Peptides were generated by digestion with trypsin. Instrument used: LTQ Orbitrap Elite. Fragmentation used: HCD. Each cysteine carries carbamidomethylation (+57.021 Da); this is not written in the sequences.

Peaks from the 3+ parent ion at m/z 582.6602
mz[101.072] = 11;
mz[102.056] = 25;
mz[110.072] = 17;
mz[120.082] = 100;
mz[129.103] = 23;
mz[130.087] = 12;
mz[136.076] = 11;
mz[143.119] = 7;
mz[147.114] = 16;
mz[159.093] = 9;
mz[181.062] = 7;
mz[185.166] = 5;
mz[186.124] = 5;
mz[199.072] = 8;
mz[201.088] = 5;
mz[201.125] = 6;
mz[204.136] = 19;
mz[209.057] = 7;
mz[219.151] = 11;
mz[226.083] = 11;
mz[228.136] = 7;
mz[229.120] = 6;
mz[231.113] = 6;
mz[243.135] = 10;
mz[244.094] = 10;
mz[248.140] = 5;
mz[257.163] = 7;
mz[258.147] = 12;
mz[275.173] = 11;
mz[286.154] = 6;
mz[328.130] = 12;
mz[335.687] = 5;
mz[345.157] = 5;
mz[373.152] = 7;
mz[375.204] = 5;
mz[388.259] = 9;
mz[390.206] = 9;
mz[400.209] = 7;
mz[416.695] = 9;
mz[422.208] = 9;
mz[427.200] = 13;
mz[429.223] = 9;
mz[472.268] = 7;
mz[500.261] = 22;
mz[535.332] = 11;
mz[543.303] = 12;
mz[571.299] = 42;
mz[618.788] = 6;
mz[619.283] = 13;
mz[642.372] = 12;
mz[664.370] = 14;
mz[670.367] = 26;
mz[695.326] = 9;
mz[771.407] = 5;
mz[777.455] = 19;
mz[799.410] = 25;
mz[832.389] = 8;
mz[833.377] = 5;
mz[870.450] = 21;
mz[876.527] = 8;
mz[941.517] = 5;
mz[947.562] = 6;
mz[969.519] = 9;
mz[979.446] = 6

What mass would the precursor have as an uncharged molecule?
M = (m/z − 1.00728) × 3 = 1744.959 Da.

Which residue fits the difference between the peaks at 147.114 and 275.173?
The gap comes to 128.059. The residue that fits is glutamine (Q), residue mass 128.059.

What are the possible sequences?
RGSQAAVEAVIEFLQK, probability 0.99

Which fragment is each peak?
101.072 [immonium Q], 102.056 [immonium E], 120.082 [immonium F], 129.103 [y1-18], 130.087 [y1-17], 147.114 [y1], 201.088 [int. EA], 201.125 [int. VE-28], 229.120 [int. VE], 243.135 [int. IE], 257.163 [y2-18], 258.147 [y2-17], 275.173 [y2], 286.154 [b6^2+], 335.687 [b7^2+], 388.259 [y3], 390.206 [int. IEF], 400.209 [b8^2+], 429.223 [b4], 472.268 [a5], 500.261 [b5], 535.332 [y4], 543.303 [a6], 571.299 [b6], 642.372 [a7], 664.370 [y5], 670.367 [b7], 777.455 [y6], 799.410 [b8], 870.450 [b9], 876.527 [y7], 941.517 [a10], 947.562 [y8], 969.519 [b10]

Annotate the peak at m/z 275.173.
The ion y2 accounts for m/z 275.173: the last 2 residues (QK), charge 1+.

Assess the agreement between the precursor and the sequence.
The error is +6.6 ppm, given a calculated m/z of 582.6563.